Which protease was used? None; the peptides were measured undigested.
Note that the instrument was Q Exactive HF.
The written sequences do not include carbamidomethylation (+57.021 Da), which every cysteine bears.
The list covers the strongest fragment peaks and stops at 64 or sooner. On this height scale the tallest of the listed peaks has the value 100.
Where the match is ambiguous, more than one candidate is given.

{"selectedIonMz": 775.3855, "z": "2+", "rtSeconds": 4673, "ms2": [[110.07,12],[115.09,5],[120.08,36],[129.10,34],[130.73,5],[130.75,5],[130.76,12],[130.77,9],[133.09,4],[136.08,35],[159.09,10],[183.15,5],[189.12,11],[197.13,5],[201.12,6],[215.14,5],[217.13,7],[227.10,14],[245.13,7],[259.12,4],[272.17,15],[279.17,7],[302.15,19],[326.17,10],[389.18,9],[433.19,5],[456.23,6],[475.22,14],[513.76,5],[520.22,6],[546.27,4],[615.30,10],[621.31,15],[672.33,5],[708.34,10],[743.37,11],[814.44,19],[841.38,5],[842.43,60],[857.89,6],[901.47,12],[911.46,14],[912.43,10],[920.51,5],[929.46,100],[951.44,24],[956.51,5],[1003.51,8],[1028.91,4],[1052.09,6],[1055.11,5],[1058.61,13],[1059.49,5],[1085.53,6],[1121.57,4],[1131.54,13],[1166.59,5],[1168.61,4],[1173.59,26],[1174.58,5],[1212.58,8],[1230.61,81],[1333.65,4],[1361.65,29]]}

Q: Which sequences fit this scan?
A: {"RMQQAGAVSPFGMLG": "confident"}

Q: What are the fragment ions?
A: 189.12 (y2), 621.31 (y6), 708.34 (y7), 615.30 (b5), 672.33 (b6), 743.37 (b7), 842.43 (b8), 929.46 (b9), 513.76 (b10²⁺), 1173.59 (b11), 1230.61 (b12), 1361.65 (b13), 911.46 (b9-H2O), 912.43 (b9-NH3), 456.23 (b9-H2O²⁺), 814.44 (a8), 901.47 (a9), 1333.65 (a13), 217.13 (internal PF-CO), 245.13 (internal PF), 302.15 (internal PFG), 389.18 (internal SPFG), 433.19 (internal PFGM), 546.27 (internal PFGML), 120.08 (immonium F)

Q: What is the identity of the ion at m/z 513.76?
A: That's b10²⁺ at m/z 513.76, in other words the first 10 residues (RMQQAGAVSP), charge 2+.

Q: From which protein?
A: Myeloid leukemia factor 2 (MLF2, Q15773), residues 57 to 71.

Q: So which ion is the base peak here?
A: m/z 929.46 is assigned as b9, that is, the first 9 residues (RMQQAGAVS), charge 1+.

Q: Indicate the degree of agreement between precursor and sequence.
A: Referenced to the computed m/z of 775.3843, the error is +1.5 ppm.